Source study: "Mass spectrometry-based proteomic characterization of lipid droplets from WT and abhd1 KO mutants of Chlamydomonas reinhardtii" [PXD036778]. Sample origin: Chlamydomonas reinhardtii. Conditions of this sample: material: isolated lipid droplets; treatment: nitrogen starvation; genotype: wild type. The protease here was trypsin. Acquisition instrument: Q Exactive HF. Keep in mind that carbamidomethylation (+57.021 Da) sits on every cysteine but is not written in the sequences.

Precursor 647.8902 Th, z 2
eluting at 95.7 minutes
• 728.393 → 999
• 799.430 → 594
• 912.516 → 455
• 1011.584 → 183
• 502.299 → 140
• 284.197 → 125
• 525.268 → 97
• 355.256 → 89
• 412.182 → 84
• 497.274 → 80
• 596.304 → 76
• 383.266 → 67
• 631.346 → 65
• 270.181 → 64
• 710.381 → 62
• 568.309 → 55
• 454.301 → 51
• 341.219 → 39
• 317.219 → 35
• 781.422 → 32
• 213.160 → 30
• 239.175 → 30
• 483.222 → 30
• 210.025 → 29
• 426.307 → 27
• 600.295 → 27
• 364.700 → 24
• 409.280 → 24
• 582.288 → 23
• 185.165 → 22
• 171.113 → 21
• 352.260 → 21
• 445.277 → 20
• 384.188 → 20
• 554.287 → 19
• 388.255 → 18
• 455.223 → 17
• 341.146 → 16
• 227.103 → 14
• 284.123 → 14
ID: IGIVLAPEGGALGK (confidence 0.99)
Mods: none
Theoretical neutral mass: 1293.7656 Da
Precursor mass error: +0.2 ppm
Cleavages seen: 10 of 13
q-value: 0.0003
Protein match: Uncharacterized protein (CHLRE_05g233305v5, A0A2K3DRU1)
Position in protein: 252-265
Organism: Chlamydomonas reinhardtii
Peak assignments:
• 728.393 → 999 y(8)
• 799.430 → 594 y(9)
• 912.516 → 455 y(10)
• 1011.584 → 183 y(11)
• 502.299 → 140 y(6)
• 284.197 → 125 b(3)
• 525.268 → 97 PEGGAL internal
• 355.256 → 89 n/a
• 412.182 → 84 PEGGA internal
• 497.274 → 80 n/a
• 596.304 → 76 n/a
• 383.266 → 67 b(4)
• 631.346 → 65 y(7)
• 270.181 → 64 GIV internal
• 710.381 → 62 y(8)-H2O
• 568.309 → 55 n/a
• 454.301 → 51 n/a
• 341.219 → 39 n/a
• 317.219 → 35 y(3)
• 781.422 → 32 y(9)-H2O
• 213.160 → 30 IV internal
• 239.175 → 30 n/a
• 483.222 → 30 n/a
• 210.025 → 29 n/a
• 426.307 → 27 n/a
• 600.295 → 27 n/a
• 364.700 → 24 y(8)++
• 409.280 → 24 n/a
• 582.288 → 23 n/a
• 185.165 → 22 IV-CO internal
• 171.113 → 21 b(2)
• 352.260 → 21 n/a
• 445.277 → 20 y(5)
• 384.188 → 20 n/a
• 554.287 → 19 n/a
• 388.255 → 18 y(4)
• 455.223 → 17 n/a
• 341.146 → 16 PEGG internal
• 227.103 → 14 PE internal
• 284.123 → 14 PEG internal